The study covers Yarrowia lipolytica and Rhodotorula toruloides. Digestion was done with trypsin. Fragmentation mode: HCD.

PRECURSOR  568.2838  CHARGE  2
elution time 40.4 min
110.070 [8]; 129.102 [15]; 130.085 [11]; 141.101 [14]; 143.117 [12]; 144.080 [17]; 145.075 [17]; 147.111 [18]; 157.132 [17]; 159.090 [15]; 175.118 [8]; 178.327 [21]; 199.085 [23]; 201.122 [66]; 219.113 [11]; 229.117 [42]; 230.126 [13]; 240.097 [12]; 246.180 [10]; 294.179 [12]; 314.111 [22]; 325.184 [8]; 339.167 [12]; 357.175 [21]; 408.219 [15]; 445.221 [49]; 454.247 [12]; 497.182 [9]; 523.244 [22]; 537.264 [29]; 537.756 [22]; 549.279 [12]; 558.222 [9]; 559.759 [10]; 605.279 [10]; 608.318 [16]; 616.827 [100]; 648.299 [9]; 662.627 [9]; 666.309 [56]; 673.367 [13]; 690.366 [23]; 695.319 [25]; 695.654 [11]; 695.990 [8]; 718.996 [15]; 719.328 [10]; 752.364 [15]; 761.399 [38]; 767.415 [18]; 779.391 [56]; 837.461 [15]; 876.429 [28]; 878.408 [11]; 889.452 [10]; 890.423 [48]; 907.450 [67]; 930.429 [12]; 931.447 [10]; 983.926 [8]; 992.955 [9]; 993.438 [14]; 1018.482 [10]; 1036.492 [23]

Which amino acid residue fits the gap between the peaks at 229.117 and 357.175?
That is a gap of 128.058, so it matches glutamine (Q) (residue mass 128.059).

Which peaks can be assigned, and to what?
147.111 [y(1) +K] | 294.179 [y(2) +F] | 408.219 [y(3) +N] | 537.264 [y(4) +E] | 666.309 [y(5) +E] | 779.391 [y(6) +L] | 907.450 [y(7) +Q] | 1036.492 [y(8) +E] | 229.117 [b(2) +VE] | 357.175 [b(3) +Q] | 129.102 [y(1)-H2O] | 130.085 [y(1)-NH3] | 648.299 [y(5)-H2O] | 889.452 [y(7)-H2O] | 890.423 [y(7)-NH3] | 445.221 [y(7)-H2O++] | 1018.482 [y(8)-H2O] | 339.167 [b(3)-H2O] | 201.122 [a(2)] | 559.759 [p-NH3++]

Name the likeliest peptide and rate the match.
#1 VEQLEENFK (almost certain, 99%)

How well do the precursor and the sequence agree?
The calculated m/z comes out at 568.2851, for an error of -2.3 ppm.

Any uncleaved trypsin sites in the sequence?
Count: 0.

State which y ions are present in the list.
y1, y2, y3, y4, y5, y6, y7 and y8.

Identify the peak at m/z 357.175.
The ion observed at m/z 357.175 is b(3). It represents the first 3 residues (VEQ), charge 1+.